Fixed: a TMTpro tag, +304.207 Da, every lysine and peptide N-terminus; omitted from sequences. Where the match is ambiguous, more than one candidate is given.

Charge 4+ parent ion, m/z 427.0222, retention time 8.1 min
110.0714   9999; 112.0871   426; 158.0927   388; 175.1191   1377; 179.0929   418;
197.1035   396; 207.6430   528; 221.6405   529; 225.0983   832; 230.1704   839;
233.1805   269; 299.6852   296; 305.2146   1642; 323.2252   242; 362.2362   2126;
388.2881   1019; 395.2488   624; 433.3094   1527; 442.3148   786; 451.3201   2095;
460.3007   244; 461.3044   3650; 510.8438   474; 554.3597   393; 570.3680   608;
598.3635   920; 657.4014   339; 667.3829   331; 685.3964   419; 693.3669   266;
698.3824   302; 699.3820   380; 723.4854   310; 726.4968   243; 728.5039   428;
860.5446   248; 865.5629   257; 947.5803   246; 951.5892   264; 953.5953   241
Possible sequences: {"GVHSHKK": "secure, 99%"}
Modified residues: only the fixed ones | Molecular formula: C58[13C]21H132N16[15N]6O18 | Calculated monoisotopic mass: 1704.0617 Da | Matched intensity: 73% | Cleavages seen: 6 of 6 | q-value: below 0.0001 | Taxon: Homo sapiens | Measured neutral mass: 1704.060 Da | Residues whose order the peaks leave open: none
Peak annotations:
110.0714   9999 imm. H; 112.0871   426 n/a; 158.0927   388 n/a; 175.1191   1377 n/a; 179.0929   418 n/a;
197.1035   396 int. HS-CO; 207.6430   528 n/a; 221.6405   529 n/a; 225.0983   832 int. HS; 230.1704   839 n/a;
233.1805   269 n/a; 299.6852   296 b3++; 305.2146   1642 intact tag; 323.2252   242 n/a; 362.2362   2126 b1;
388.2881   1019 n/a; 395.2488   624 n/a; 433.3094   1527 a2; 442.3148   786 y2++; 451.3201   2095 y1;
460.3007   244 n/a; 461.3044   3650 b2; 510.8438   474 y3++; 554.3597   393 y4++; 570.3680   608 a3;
598.3635   920 b3; 657.4014   339 a4; 667.3829   331 b4-H2O; 685.3964   419 b4; 693.3669   266 n/a;
698.3824   302 n/a; 699.3820   380 n/a; 723.4854   310 n/a; 726.4968   243 n/a; 728.5039   428 n/a;
860.5446   248 n/a; 865.5629   257 n/a; 947.5803   246 n/a; 951.5892   264 n/a; 953.5953   241 n/a

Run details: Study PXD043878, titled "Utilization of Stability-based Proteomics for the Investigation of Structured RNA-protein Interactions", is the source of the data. The sample was taken from Homo sapiens. The sample: strain: LNCaP; material: nuclear lysate. The enzyme used for digestion was trypsin. Setup: Orbitrap Exploris 480, HCD.